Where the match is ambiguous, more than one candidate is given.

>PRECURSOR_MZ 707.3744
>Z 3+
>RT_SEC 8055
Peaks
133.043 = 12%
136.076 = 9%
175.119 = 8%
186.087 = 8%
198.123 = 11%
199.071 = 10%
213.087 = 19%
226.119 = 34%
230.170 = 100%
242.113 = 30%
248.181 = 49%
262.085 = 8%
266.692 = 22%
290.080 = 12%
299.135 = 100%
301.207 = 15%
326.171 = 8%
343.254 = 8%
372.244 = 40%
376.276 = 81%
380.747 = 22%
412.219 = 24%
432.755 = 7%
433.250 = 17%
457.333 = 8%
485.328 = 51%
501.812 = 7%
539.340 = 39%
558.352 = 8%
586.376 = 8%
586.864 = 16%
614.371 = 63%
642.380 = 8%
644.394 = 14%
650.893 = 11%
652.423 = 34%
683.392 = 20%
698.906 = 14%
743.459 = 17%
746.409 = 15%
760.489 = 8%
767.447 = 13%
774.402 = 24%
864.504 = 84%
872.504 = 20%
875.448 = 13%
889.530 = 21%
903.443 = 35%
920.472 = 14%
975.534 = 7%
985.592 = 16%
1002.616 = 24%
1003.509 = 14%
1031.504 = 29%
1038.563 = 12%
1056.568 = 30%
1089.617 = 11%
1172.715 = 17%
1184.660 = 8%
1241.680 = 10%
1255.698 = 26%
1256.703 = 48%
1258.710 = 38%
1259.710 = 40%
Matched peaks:
376.28	y1+ +K[+229.1629]
539.34	y2+ +Y
652.42	y3+ +L
767.45	y4+ +D
864.50	y5+ +P
432.76	y5++
1089.62	y7+ +PQ
301.21	b1+ +[+229.1629]-A
372.24	b2+ +A
485.33	b3+ +I
614.37	b4+ +E
774.40	b5+ +C[+57.0215]
903.44	b6+ +E
1031.50	b7+ +Q
975.53	y6-NH3+
457.33	a3+
586.38	a4+
746.41	a5+
875.45	a6+
1003.51	a7+
326.17	int. PDL
133.04	imm(C(cam))
136.08	imm(Y)
230.17	cleaved tag
Top candidate: [+229.1629]-AAIEC[+57.0215]EQPQPDLYK[+229.1629]
Probability: 0.99
Formula: C88[13C]8H152N20[15N]2O29S
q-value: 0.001
Protein match: Phospholipid-transporting ATPase IG (ATP11C, Q8NB49)
Location: 210-223
Species: Homo sapiens

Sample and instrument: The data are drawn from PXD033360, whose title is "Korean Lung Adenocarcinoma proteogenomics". The biological source of the sample is Homo sapiens. Recorded for this sample: material: lung tissue; clinical group: never-smoker lung adenocarcinoma without EGFR or ALK alteration; extract: tryptic peptides, high-pH reversed-phase fraction, global proteome; fraction: 1. The proteins were cleaved with trypsin. Data were collected with HCD fragmentation on Q Exactive.